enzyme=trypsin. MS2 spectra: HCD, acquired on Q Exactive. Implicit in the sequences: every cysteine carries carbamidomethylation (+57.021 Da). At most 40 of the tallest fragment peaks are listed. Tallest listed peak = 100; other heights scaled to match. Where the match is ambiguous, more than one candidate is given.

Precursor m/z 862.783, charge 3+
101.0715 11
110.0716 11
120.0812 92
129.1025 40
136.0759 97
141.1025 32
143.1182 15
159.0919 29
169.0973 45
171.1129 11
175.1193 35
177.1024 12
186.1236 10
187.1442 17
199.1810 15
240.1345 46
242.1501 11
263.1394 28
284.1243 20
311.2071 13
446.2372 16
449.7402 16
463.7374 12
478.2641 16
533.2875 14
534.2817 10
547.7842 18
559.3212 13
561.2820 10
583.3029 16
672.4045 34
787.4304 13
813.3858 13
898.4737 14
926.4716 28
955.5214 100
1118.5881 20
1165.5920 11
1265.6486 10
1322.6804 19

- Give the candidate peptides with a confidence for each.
  LQDREGNLPAAVGFYPADLLAAER (99%)

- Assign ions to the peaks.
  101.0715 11 immonium Q
110.0716 11 ?
120.0812 92 immonium F
129.1025 40 ?
136.0759 97 immonium Y
141.1025 32 int PA-CO
143.1182 15 int AV-CO
159.0919 29 ?
169.0973 45 int PA
171.1129 11 int AV
175.1193 35 y1
177.1024 12 ?
186.1236 10 ?
187.1442 17 ?
199.1810 15 ?
240.1345 46 int PAA
242.1501 11 b2
263.1394 28 ?
284.1243 20 int PAD
311.2071 13 ?
446.2372 16 y4
449.7402 16 ?
463.7374 12 b8^2+
478.2641 16 y9^2+
533.2875 14 ?
534.2817 10 ?
547.7842 18 b10^2+
559.3212 13 y5
561.2820 10 ?
583.3029 16 b11^2+
672.4045 34 y6
787.4304 13 y7
813.3858 13 b7
898.4737 14 a8
926.4716 28 b8
955.5214 100 y9
1118.5881 20 y10
1165.5920 11 b11
1265.6486 10 y11
1322.6804 19 y12

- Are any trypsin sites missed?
  Yes, 1: after R4.

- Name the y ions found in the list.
  y1, y4, y5, y6, y7, y9, y10, y11 and y12.